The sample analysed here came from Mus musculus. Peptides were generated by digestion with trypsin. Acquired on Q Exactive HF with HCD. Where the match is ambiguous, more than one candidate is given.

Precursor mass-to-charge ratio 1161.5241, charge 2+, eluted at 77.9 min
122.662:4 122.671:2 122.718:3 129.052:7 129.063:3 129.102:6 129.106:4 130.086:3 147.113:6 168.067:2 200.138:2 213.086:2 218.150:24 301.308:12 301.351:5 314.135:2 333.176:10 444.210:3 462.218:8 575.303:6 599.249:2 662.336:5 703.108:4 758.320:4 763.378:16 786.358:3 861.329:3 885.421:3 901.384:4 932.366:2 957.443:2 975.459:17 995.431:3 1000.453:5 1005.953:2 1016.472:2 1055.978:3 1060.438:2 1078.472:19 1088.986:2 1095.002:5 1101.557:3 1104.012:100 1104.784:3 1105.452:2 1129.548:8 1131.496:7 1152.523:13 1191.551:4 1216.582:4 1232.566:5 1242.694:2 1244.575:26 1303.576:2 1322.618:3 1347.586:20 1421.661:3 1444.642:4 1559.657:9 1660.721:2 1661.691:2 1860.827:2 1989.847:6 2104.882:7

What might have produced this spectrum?
DPVQCSRDVMICPDTSLEDAK
How sure: confident
Other contenders: -

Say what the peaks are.
147.11 is y1; 218.15 is y2; 333.18 is y3; 462.22 is y4; 575.30 is y5; 662.34 is y6; 763.38 is y7; 975.46 is y9; 1078.47 is y10; 1191.55 is y11; 1421.66 is y13; 1005.95 is y18++; 1104.01 is y20++; 213.09 is b2; 786.36 is b7; 901.38 is b8; 1000.45 is b9; 1131.50 is b10; 1244.58 is b11; 1347.59 is b12; 1444.64 is b13; 1559.66 is b14; 1660.72 is b15; 1860.83 is b17; 1989.85 is b18; 995.43 is b18++; 2104.88 is b19; 129.10 is y1-H2O; 130.09 is y1-NH3; 200.14 is y2-H2O; 444.21 is y4-H2O; 957.44 is y9-H2O; 1095.00 is y20-H2O++; 1216.58 is a11; 1152.52 is precursor-H2O++; 314.14 is int(PDT)

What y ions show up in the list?
y1, y2, y3, y4, y5, y6, y7, y9, y10, y11, y13, y18 and y20.